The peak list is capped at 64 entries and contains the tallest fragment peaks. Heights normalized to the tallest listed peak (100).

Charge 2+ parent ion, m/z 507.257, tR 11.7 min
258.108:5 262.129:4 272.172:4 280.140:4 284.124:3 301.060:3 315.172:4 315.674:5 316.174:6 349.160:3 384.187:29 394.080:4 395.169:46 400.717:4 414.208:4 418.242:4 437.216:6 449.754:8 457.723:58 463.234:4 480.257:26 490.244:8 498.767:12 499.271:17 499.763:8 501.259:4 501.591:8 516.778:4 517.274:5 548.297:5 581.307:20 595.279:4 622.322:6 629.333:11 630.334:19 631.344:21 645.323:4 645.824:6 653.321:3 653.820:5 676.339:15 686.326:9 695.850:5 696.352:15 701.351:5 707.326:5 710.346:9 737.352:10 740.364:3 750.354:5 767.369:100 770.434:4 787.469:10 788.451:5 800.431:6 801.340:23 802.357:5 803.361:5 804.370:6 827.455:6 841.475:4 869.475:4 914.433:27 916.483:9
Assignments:
* 418.242 = y3
* 581.307 = y4
* 710.346 = y5
* 767.369 = y6
* 384.187 = y6++
* 914.433 = y7
* 457.723 = y7++
* 750.354 = y6-NH3
* 707.326 = b6-NH3
Match: VFGEYKDR 0.99
Modified residues: none | Calculated monoisotopic mass: 1012.4978 Da | Matched intensity: 37% | Cleavages seen: 5 of 7 | Observed mass: 1012.499 Da | Order taken from the database: K6-R8

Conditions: The sample was taken from Myxococcus xanthus DK 1622. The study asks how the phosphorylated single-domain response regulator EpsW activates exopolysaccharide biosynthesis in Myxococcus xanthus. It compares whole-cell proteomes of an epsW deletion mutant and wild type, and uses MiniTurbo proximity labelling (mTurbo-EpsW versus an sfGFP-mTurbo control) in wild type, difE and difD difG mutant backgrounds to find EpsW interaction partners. Sample details: strain: DK1622 background; material: cells. Enzyme: trypsin. MS/MS on Orbitrap Exploris 480, fragmentation by HCD.